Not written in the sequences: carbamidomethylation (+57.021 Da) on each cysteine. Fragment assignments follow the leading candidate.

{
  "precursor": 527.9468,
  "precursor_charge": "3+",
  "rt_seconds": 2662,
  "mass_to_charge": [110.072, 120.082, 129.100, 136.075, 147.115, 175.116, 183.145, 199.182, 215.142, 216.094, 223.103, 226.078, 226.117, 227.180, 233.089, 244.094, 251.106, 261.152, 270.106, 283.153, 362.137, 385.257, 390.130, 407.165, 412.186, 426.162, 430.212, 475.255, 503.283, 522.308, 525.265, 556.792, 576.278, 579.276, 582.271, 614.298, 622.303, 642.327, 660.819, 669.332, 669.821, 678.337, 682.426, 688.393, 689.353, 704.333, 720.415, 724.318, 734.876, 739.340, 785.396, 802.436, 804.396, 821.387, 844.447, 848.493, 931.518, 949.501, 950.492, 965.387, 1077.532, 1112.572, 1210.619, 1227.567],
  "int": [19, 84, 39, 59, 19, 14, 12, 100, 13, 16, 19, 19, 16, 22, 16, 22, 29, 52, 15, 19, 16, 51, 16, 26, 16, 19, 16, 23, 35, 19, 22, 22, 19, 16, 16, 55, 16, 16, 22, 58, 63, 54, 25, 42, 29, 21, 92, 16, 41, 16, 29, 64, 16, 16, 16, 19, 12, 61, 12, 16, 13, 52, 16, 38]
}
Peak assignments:
m/z 147.115: y1 +K
m/z 261.152: y2 +N
m/z 503.283: y4 +EL
m/z 688.393: y6 +GK
m/z 802.436: y7 +N
m/z 949.501: y8 +F
m/z 475.255: y8^2
m/z 1112.572: y9 +Y
m/z 556.792: y9^2
m/z 614.298: y10^2 +D
m/z 678.337: y11^2 +Q
m/z 734.876: y12^2 +L
m/z 227.180: b2 +LL
m/z 931.518: y8-18
m/z 669.332: y11-18^2
m/z 669.821: y11-17^2
m/z 199.182: a2
m/z 244.094: internal QD
m/z 426.162: internal DYF
m/z 120.082: immonium F
m/z 136.075: immonium Y
Sequence: LLQDYFNGKELNK (0.99)
Mods: none; Elemental formula: C72H112N18O22; Theoretical neutral mass: 1580.8199 Da; Precursor mass error: -0.8 ppm; Cleavages seen: 10 of 12; Measured neutral mass: 1580.819 Da; Residues whose order the peaks leave open: G8-K9, E10-L11

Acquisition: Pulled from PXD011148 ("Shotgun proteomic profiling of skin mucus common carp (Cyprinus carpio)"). The sample comes from Cyprinus carpio. Sample details: material: skin mucus; treatment: Ichthyophthirius multifiliis exposure by cohabitation; time: 9 days post-exposure; group: exposed 9 days. The peptides come from proteins digested with trypsin. What were the spectra measured on? TripleTOF 5600.